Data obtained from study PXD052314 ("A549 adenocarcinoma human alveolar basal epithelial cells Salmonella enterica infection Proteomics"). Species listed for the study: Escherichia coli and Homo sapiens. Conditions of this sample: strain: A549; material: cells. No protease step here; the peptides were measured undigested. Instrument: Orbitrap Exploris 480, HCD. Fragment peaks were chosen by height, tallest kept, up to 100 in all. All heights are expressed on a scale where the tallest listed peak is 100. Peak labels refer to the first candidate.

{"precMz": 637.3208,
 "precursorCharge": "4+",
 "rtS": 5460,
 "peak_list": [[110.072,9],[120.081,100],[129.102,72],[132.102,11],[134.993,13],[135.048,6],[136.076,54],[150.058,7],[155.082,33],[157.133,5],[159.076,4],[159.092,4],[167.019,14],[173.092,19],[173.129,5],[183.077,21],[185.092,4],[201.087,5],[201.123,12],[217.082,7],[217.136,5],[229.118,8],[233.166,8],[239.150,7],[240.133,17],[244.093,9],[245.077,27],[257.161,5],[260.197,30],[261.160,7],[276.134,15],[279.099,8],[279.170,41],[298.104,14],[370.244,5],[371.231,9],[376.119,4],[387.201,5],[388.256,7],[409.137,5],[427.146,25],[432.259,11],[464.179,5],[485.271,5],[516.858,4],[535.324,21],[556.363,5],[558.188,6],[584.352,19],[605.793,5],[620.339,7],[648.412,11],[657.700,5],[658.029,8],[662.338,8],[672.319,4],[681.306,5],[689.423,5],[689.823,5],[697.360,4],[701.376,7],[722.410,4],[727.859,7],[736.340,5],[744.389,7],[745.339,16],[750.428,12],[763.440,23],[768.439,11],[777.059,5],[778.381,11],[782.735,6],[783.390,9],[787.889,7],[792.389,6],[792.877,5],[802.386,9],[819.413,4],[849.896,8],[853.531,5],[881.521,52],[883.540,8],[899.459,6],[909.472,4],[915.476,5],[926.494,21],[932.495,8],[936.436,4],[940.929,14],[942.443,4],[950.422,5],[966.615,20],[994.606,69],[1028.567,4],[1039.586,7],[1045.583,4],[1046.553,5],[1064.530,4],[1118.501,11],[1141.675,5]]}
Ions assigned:
132.102,y(1)
260.197,y(2)
388.256,y(3)
535.324,y(4)
648.412,y(5)
763.440,y(6)
926.494,y(7)
1039.586,y(8)
657.700,y(16)+++
701.376,y(17)+++
744.389,y(18)+++
782.735,y(19)+++
201.087,b(2)
370.244,y(3)-H2O
371.231,y(3)-NH3
909.472,y(7)-NH3
183.077,b(2)-H2O
298.104,b(3)-H2O
427.146,b(4)-H2O
558.188,b(5)-H2O
1118.501,b(10)-H2O
681.306,b(12)-H2O++
745.339,b(13)-H2O++
940.929,b(16)-H2O++
173.092,a(2)
376.119,internal DEM
485.271,internal KDQI
120.081,F immonium
136.076,Y immonium
658.029,y(16)+++ iso1
Best hit: EADEMLSRGFKDQIYDIFQKL
Assignment confidence: confident, 99%
Mods: none | Precursor mass error: +0.7 ppm | Matched intensity: 39% | Source protein: Eukaryotic initiation factor 4A-I (EIF4A1, P60842) | Species: Homo sapiens | Measured neutral mass: 2545.254 Da | Stretches of unproven order: E1-A2, L6-Q13